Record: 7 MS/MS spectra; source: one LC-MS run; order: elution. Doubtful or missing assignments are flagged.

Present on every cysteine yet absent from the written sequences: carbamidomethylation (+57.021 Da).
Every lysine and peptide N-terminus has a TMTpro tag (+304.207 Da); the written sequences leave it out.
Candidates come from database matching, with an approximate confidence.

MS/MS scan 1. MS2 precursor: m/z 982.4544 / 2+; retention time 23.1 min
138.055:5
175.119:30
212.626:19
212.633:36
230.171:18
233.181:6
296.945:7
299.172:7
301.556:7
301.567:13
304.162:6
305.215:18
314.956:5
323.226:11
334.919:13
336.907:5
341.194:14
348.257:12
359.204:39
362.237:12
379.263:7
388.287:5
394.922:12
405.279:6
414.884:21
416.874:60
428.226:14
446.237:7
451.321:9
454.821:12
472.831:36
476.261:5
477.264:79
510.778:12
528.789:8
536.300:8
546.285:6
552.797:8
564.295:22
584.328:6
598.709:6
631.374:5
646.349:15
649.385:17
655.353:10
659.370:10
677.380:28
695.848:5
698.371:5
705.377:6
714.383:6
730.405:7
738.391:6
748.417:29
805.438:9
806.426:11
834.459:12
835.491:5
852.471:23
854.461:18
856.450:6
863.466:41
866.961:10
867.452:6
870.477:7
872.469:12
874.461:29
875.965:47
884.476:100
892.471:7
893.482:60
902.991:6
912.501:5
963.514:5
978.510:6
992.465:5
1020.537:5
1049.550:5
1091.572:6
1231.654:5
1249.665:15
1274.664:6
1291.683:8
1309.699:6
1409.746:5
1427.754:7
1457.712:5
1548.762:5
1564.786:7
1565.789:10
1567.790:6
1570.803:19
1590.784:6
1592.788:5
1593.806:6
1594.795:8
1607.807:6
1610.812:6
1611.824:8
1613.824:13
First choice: GDSLAGS[Phospho]PVNRS[Phospho]PSR (very likely, 90%); alternatively GDSLAGS[Phospho]PVNRSPS[Phospho]R (long shot, 5%)
Matched peaks under the best match:
y1	175.119
intact tag	305.215
y3-H2O	341.194
y3	359.204
b1	362.237
y4-H3PO4	428.226
b2	477.264
a3	536.300
b3-H2O	546.285
b3	564.295
y5-H3PO4	584.328
a4	649.385
b4-H2O	659.370
b4	677.380
y6-H3PO4	698.371
b5-H2O	730.405
b5	748.417
b6	805.438
b7-H3PO4	874.461
y8	992.465

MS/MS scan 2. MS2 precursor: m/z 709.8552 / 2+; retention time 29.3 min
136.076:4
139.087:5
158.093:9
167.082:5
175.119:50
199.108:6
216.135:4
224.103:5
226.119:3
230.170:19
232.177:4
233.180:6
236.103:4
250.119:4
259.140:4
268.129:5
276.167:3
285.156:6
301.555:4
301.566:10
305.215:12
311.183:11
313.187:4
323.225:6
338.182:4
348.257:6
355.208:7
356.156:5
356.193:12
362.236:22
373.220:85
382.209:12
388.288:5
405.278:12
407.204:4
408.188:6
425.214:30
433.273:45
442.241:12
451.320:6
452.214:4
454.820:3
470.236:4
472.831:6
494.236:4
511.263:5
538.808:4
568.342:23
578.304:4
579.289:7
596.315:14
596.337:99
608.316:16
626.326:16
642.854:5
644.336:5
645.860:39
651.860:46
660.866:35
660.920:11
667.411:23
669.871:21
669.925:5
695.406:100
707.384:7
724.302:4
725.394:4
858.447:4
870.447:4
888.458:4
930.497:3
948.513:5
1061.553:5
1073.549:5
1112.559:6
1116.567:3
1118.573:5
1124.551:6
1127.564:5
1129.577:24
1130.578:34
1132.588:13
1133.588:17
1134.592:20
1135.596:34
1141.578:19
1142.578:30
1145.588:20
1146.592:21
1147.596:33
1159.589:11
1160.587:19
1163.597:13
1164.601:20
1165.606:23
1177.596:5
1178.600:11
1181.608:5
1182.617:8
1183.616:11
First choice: GAYVPSS[Phospho]PTR (near certain, 98%)
Matched peaks:
Imm-Y	136.076
y1-NH3	158.093
y1	175.119
internal PT	199.108
y2-NH3	259.140
y2	276.167
intact tag	305.215
y3-H2O	355.208
y3-NH3	356.193
b1	362.236
y3	373.220
a2	405.278
b2	433.273
y4-H3PO4	442.241
a3	568.342
b3	596.337
y6-H3PO4	626.326
p-H3PO4^2+	660.866
a4	667.411
b4	695.406
y6	724.302
y7-H3PO4	725.394
y8-H3PO4	888.458
b7-H3PO4	948.513

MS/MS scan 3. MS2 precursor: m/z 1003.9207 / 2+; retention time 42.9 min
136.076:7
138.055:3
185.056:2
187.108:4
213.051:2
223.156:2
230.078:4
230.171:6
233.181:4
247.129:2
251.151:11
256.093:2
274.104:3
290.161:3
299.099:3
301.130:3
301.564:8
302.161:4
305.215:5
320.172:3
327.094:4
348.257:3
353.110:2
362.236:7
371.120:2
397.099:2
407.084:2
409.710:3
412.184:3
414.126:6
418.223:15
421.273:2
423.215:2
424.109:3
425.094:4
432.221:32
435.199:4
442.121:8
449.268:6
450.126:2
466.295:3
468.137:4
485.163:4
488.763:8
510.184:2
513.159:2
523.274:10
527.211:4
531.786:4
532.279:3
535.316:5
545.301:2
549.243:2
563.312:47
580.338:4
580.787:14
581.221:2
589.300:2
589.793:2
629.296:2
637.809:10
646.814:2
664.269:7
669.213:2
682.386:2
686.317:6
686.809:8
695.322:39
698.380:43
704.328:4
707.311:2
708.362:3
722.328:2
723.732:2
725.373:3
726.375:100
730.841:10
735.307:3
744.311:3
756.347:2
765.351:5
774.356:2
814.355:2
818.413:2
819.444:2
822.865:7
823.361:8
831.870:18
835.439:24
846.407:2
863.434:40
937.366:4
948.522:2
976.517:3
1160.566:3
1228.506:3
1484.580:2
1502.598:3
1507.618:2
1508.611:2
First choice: GSNYHLS[Phospho]DNDASDVE (near certain, 99%)
Matched peaks:
Imm-Y	136.076
internal HL-CO	223.156
internal DN	230.078
y2	247.129
internal HL	251.151
internal DAS-H2O	256.093
internal DAS	274.104
internal YH	301.130
intact tag	305.215
b1	362.236
a2	421.273
b2	449.268
b7-H3PO4^2+	523.274
a3	535.316
b3-H2O	545.301
b3	563.312
b8-H3PO4^2+	580.787
b9-H3PO4^2+	637.809
b10-H3PO4^2+	695.322
a4	698.380
b4-H2O	708.362
b4	726.375
b11-H3PO4^2+	730.841
b10-H2O^2+	735.307
b10^2+	744.311
b12-H3PO4^2+	774.356
b13-H3PO4^2+	831.870
a5	835.439
b5-NH3	846.407
b5	863.434
a6	948.522
b6	976.517
b8-H3PO4	1160.566

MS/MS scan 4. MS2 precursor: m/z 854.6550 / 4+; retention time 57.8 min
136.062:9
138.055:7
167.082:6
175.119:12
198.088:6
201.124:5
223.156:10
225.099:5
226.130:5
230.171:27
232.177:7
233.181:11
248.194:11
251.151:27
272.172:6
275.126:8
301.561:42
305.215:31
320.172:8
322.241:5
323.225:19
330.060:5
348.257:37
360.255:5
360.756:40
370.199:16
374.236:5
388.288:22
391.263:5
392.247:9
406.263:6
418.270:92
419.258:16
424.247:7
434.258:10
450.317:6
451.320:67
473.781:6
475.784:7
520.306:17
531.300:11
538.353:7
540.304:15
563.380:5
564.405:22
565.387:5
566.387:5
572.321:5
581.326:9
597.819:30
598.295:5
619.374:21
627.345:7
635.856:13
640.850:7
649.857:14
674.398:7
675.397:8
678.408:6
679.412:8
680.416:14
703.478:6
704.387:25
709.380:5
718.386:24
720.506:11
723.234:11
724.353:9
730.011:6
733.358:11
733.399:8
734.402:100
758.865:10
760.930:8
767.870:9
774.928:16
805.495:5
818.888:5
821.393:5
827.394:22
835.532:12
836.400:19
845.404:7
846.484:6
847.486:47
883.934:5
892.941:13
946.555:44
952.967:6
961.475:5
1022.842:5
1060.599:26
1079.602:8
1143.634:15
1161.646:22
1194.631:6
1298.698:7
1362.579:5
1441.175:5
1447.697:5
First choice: NTVDLVNTHHLHS[Phospho]S[Phospho]SDDEDDRLK (toss-up, 60%); alternatively NTVDLVNTHHLHS[Phospho]SS[Phospho]DDEDDRLK (long shot, 35%)
Matched peaks under the best match:
internal TV	201.124
internal HL-CO	223.156
internal HL	251.151
internal HH	275.126
intact tag	305.215
y3^2+	360.756
a1	391.263
y4^2+	418.270
b1	419.258
y1	451.320
y5^2+	475.784
b2	520.306
y6-H2O^2+	531.300
y6^2+	540.304
y2	564.405
y7^2+	597.819
b3	619.374
b9-H2O^2+	640.850
b9^2+	649.857
y3-NH3	703.478
b10-H2O^2+	709.380
b10^2+	718.386
y3	720.506
y10-H3PO4^2+	733.358
b4	734.402
b11^2+	774.928
y4	835.532
b5	847.486
b6	946.555
b14-H3PO4^2+	961.475
b7	1060.599
y6	1079.602
b8-H2O	1143.634
b8	1161.646
y7	1194.631
b9	1298.698

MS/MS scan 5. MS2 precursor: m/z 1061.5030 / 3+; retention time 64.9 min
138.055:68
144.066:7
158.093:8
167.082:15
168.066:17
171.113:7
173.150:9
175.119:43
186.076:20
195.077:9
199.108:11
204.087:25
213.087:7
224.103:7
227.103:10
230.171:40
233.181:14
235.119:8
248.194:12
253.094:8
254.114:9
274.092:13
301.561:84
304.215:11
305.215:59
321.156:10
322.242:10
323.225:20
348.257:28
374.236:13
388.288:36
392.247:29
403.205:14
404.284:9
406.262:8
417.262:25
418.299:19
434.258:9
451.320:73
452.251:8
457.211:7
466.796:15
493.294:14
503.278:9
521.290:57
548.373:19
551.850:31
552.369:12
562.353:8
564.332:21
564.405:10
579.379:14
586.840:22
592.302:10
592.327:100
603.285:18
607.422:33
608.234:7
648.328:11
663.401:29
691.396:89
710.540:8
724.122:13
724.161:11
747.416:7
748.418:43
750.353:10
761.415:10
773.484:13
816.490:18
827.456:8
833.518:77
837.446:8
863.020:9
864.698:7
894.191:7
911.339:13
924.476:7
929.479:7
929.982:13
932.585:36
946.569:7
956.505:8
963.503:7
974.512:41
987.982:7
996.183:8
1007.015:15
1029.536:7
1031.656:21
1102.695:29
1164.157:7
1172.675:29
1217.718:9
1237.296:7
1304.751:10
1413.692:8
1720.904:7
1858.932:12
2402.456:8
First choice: SEAVGPEPGS[Phospho]S[Phospho]GEETSDAVVPEKR (very likely, 85%); alternatively SEAVGPEPGS[Phospho]SGEET[Phospho]SDAVVPEKR (long shot, 5%)
Matched peaks under the best match:
y1-NH3	158.093
internal AV	171.113
y1	175.119
internal PE-CO	199.108
internal PE	227.103
y2^2+	304.215
intact tag	305.215
b1	392.247
y4^2+	417.262
y5^2+	466.796
a2	493.294
b2-H2O	503.278
b2	521.290
y7^2+	551.850
internal EK	562.353
a3	564.332
b3	592.327
y2	607.422
a4	663.401
b4	691.396
b5	748.418
y4-NH3	816.490
b6-H2O	827.456
y4	833.518
y5	932.585
b7-H2O	956.505
b7	974.512
y6	1031.656
y7	1102.695
y8	1217.718
y9	1304.751
y13	1720.904

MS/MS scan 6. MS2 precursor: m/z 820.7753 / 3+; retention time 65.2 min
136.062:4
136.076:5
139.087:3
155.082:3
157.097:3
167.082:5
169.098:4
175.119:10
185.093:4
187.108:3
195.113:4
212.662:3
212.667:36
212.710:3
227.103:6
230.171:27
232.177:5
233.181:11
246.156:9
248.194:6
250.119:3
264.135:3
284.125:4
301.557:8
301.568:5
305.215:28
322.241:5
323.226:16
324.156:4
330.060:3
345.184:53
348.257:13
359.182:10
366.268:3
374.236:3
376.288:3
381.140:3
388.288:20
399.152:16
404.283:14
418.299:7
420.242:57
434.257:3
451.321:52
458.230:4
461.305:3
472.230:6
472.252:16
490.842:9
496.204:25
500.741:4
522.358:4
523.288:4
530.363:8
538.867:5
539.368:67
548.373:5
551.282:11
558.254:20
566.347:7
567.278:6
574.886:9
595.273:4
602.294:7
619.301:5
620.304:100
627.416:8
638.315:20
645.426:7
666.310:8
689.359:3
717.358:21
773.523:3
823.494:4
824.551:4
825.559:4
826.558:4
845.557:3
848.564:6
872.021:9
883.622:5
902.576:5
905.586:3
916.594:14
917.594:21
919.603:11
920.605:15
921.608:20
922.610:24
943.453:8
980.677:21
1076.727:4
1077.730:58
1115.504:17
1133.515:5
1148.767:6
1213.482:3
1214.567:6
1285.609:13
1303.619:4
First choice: DMS[Phospho]PPEGDVAPPKK (near certain, 99%)
Matched peaks:
internal AP	169.098
internal PP	195.113
internal PE	227.103
internal PEG	284.125
intact tag	305.215
internal PPE	324.156
internal PEGD	399.152
b1	420.242
y1	451.321
y3^2+	490.842
internal PPEGD	496.204
a2	523.288
internal PK	530.363
y4^2+	539.368
b2	551.282
y5^2+	574.886
internal PPEGDV	595.273
b3-H3PO4	620.304
internal PPK	627.416
b4-H3PO4	717.358
y10^2+	823.494
y11^2+	872.021
y2	883.622
b6-H3PO4	943.453
y3	980.677
y4	1077.730
b8-H3PO4	1115.504
y5	1148.767
b8	1213.482
b9-H3PO4	1214.567
b10-H3PO4	1285.609

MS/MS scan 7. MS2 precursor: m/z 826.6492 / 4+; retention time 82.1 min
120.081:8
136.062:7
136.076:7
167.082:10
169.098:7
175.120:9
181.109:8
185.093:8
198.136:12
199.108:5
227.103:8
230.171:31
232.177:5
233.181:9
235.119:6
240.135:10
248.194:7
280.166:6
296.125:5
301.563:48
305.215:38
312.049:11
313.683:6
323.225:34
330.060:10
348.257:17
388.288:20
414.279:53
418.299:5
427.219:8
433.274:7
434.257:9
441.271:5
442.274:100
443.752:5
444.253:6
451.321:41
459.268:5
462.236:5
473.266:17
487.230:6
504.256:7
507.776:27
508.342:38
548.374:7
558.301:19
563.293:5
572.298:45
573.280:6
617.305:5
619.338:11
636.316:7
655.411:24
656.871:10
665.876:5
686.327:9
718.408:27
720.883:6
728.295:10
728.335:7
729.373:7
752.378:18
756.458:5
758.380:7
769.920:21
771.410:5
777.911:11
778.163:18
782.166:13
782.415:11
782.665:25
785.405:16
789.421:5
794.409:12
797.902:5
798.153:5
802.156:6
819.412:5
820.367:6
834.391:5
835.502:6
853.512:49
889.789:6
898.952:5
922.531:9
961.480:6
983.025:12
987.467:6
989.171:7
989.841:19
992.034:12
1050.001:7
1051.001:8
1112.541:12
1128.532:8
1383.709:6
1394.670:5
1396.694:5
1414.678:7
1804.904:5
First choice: HPSYRS[Phospho]EPSLEPESFRS[Phospho]PTFGK (very likely, 95%)
Matched peaks:
Imm-F	120.081
Imm-Y	136.076
internal PS-H2O	167.082
internal PS	185.093
internal PT	199.108
internal EP	227.103
intact tag	305.215
b3^2+	313.683
a1	414.279
internal EPSL	427.219
b1	442.274
y1	451.321
b5^2+	473.266
internal PSYR	504.256
b6-H3PO4^2+	507.776
y2	508.342
b7-H3PO4^2+	572.298
internal PESFR	617.305
y3	655.411
y9-H3PO4^2+	656.871
b10-H3PO4^2+	720.883
y4	756.458
y11-H3PO4^2+	769.920
b4-H2O	771.410
b11-H3PO4^2+	785.405
b4	789.421
p-H3PO4^4+	802.156
b11^2+	834.391
y5-H2O	835.502
y5	853.512
y6-H3PO4	922.531
y15-H3PO4^2+	983.025

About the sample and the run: The biological material was derived from Mus musculus. Brain proteome and phosphoproteome of APP knock-in (NL-G-F) mice were profiled with TMT labelling and compared with wild type controls to understand molecular changes in amyloid pathology. Recorded for this sample: material: brain. For digestion, trypsin was used. Peptides were fragmented with HCD and the spectra were recorded on Q Exactive HF.